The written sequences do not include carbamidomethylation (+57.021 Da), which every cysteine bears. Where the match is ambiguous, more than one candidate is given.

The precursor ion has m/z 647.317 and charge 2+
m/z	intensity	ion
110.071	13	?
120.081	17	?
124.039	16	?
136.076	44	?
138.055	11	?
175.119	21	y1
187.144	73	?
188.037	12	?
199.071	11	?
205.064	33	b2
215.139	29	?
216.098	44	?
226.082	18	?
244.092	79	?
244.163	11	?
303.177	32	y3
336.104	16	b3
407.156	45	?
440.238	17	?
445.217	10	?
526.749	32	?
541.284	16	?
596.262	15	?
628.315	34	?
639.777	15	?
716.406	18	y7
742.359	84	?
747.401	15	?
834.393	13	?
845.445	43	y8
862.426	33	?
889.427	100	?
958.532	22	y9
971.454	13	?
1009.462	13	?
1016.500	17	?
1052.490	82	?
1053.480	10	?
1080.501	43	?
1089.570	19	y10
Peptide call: GM(ox)MIESNLVAGR, probability 99%
Formula: C52H92N16O18S2
Calculated monoisotopic mass: 1292.6217 Da
Intensity explained: 17%
Bond coverage: 6 of 11
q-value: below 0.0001
Measured neutral mass: 1292.619 Da
Stretches of unproven order: G1-M2, S6-V9, A10-G11

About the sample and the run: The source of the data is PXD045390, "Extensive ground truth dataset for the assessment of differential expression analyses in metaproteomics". FASP (pure cultures, matrix 1) or S-Trap (matrices 2, 3) lysis and tryptic digestion, C18 desalting; peptides mixed at defined ratios; 1 µg on 75 cm C18 nanoLC, 140 min gradient, Orbitrap Exploris 480 DDA top15. The digestion used trypsin. Spectra were recorded on Orbitrap Exploris 480 using HCD fragmentation.